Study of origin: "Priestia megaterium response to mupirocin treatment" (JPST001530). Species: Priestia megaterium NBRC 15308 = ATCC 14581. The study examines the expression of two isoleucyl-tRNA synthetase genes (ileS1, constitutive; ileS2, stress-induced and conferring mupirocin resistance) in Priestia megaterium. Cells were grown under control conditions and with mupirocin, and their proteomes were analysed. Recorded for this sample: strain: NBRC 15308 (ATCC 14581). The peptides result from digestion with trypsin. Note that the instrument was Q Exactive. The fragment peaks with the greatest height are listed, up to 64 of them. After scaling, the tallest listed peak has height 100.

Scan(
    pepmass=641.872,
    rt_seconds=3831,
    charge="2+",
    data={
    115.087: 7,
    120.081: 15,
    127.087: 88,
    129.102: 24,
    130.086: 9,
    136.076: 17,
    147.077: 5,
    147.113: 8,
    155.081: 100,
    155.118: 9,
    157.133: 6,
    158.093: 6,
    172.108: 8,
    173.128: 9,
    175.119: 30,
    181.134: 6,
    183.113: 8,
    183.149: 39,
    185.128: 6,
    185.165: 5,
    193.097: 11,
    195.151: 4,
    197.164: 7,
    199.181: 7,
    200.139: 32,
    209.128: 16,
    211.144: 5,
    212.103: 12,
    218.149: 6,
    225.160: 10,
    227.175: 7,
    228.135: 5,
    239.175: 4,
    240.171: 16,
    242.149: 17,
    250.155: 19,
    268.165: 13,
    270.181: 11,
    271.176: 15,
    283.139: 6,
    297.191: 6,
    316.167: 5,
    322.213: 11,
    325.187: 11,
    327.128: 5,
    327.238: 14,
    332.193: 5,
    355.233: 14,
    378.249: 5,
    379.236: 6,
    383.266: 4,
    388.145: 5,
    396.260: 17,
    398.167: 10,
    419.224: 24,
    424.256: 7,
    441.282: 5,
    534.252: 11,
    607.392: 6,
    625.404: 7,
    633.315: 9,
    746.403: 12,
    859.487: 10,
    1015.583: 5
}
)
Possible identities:
* GPIGVILVDSNAK - 99%
PTMs: none; Molecular formula: C57H99N15O18; Organism: Priestia megaterium; Observed mass: 1281.729 Da; Order taken from the database: G1-P2
Matched peaks: 127.087 (a2), 129.102 (y1-18), 130.086 (y1-17), 147.113 (y1), 155.081 (b2), 183.149 (int(PI-28)), 199.181 (int(IL-28)), 200.139 (y2-18), 211.144 (int(PI)), 218.149 (y2), 227.175 (int(IL)), 240.171 (a3), 250.155 (b3-18), 268.165 (b3), 270.181 (int(IGV)), 297.191 (a4), 325.187 (b4), 332.193 (y3), 383.266 (int(IGVI)), 388.145 (int(DSNA)), 396.260 (a5), 419.224 (y4), 424.256 (b5), 534.252 (y5), 633.315 (y6), 746.403 (y7), 859.487 (y8), 1015.583 (y10)